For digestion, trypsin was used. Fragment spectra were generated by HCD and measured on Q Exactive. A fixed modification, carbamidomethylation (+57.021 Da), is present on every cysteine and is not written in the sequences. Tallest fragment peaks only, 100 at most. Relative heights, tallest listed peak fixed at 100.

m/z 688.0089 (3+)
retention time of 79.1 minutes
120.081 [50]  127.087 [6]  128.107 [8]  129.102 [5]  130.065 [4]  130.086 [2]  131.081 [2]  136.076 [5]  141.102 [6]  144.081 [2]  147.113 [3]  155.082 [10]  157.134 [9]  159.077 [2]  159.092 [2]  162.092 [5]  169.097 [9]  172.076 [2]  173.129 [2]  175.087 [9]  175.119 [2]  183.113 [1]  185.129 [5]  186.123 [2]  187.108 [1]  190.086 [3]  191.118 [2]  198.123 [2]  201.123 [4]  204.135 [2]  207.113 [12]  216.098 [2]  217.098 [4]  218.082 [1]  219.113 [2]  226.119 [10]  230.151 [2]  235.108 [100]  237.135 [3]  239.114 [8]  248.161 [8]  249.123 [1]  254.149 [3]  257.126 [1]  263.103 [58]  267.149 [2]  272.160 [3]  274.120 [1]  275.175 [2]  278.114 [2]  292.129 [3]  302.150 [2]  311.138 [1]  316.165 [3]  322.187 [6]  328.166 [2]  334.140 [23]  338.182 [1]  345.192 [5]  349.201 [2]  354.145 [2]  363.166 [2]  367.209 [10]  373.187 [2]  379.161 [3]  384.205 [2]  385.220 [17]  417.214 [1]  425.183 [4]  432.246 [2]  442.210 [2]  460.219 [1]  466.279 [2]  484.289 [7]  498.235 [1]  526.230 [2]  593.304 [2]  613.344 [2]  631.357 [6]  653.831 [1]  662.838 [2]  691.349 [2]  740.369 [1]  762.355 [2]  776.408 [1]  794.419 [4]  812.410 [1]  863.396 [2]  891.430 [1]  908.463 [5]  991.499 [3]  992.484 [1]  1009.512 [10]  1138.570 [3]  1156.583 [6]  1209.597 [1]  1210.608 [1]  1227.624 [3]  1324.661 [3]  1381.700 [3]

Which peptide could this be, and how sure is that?
DFAISFGPAFTNYFVHTK
Certainty: 0.99
Runners-up: n/a

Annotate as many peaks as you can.
147.113 = y1 +K, 248.161 = y2 +T, 385.220 = y3 +H, 484.289 = y4 +V, 631.357 = y5 +F, 794.419 = y6 +Y, 908.463 = y7 +N, 1009.512 = y8 +T, 1156.583 = y9 +F, 1227.624 = y10 +A, 1324.661 = y11 +P, 662.838 = y11++, 1381.700 = y12 +G, 691.349 = y12++, 263.103 = b2 +DF, 334.140 = b3 +A, 129.102 = y1-H2O, 130.086 = y1-NH3, 230.151 = y2-H2O, 367.209 = y3-H2O, 466.279 = y4-H2O, 613.344 = y5-H2O, 776.408 = y6-H2O, 891.430 = y7-NH3, 991.499 = y8-H2O, 992.484 = y8-NH3, 1138.570 = y9-H2O, 1209.597 = y10-H2O, 653.831 = y11-H2O++, 235.108 = a2, 127.087 = int GP-CO, 141.102 = int PA-CO, 155.082 = int GP, 157.134 = int AI-CO, 169.097 = int PA, 173.129 = int IS-CO, 183.113 = int IS-H2O, 185.129 = int AI, 191.118 = int FA-CO, 201.123 = int IS, 216.098 = int TN, 219.113 = int FA, 226.119 = int GPA, 237.135 = int VH, 239.114 = int HT, 249.123 = int FT, 254.149 = int AIS-H2O, 272.160 = int AIS, 274.120 = int SFG-H2O, 278.114 = int NY, 292.129 = int SFG, 302.150 = int FGP, 311.138 = int YF, 316.165 = int PAF, 338.182 = int VHT, 363.166 = int FTN, 373.187 = int FGPA, 379.161 = int TNY, 384.205 = int FVH, 417.214 = int PAFT, 425.183 = int NYF, 526.230 = int FTNY, 120.081 = imm. F, 136.076 = imm. Y, 1210.608 = y10-H2O M+1

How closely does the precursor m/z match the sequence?
Error in ppm: +2.5 (calculated m/z 688.0071).